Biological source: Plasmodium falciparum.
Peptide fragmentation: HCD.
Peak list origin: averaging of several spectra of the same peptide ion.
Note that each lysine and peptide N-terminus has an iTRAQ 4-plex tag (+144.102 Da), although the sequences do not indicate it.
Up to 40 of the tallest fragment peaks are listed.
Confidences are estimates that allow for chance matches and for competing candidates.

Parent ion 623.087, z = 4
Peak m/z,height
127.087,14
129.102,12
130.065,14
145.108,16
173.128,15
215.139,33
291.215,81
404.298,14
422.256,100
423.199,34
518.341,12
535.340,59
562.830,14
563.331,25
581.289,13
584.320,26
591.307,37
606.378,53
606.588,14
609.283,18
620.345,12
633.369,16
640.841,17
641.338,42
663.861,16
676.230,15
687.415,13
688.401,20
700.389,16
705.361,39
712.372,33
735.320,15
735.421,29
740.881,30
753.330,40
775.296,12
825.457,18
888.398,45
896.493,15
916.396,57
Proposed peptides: {"LSFAHPPSAEVEAIALATLHDR": "90%"}
Formula: C109[13C]3H177N30[15N]O33; Calculated mass: 2488.3196 Da; Stretches of unproven order: L1-A4, P6-E10, T18-R22
Ion assignments: 535.340 [a4]; 641.338 [y5]; 705.361 [b12++]; 591.307 [b10++]; 712.372 [y6]; 740.881 [b13++]; 563.331 [b4]; 825.457 [y7]; 640.841 [b11++]; 700.389 [b5]; 145.108 [tag ion]; 896.493 [y8]; 581.289 [internal-PPSAEV]